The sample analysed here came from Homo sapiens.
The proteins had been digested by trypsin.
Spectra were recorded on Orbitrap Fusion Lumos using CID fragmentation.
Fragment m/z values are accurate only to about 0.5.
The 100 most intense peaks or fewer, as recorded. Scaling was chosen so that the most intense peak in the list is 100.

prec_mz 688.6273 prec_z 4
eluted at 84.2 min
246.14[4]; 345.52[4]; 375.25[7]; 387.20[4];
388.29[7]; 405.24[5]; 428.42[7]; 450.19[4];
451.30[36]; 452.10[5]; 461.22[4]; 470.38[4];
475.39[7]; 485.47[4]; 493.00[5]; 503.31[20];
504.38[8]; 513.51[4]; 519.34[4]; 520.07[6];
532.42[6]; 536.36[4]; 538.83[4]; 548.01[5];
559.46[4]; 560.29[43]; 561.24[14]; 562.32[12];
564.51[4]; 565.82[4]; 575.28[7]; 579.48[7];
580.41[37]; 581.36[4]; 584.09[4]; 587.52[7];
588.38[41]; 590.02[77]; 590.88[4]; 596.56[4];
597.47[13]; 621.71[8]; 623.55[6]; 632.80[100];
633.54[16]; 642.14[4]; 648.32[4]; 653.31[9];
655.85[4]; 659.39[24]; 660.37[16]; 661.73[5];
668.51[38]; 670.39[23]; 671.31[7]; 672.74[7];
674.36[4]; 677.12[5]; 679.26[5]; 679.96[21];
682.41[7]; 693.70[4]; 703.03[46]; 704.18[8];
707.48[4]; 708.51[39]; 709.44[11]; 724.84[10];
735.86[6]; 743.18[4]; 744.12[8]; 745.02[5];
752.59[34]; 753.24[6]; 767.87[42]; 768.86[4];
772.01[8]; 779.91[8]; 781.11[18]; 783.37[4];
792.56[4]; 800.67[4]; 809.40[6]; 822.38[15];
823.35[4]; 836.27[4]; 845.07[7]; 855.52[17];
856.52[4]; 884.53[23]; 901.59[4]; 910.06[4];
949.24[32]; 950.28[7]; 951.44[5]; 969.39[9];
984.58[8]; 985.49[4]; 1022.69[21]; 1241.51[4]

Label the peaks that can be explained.
451.30 y1, 580.41 y2, 708.51 y3, 855.52 y4, 984.58 y5, 519.34 b2, 597.47 b8++, 632.80 b9++, 668.51 b10++, 884.53 b11++, 949.24 b12++, 1022.69 b13++, 659.39 b10-H2O++, 588.38 b3-H2O or b8-H2O++, 581.36 y2 iso1, 709.44 y3 iso1, 856.52 y4 iso1, 985.49 y5 iso1

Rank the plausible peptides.
[+304.2071]-TLSDDLDEAAK[+304.2071]EFQEK[+304.2071] [very strong]

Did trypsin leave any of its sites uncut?
1 (after K11).

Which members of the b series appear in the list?
b2, b8, b9, b10, b11, b12 and b13.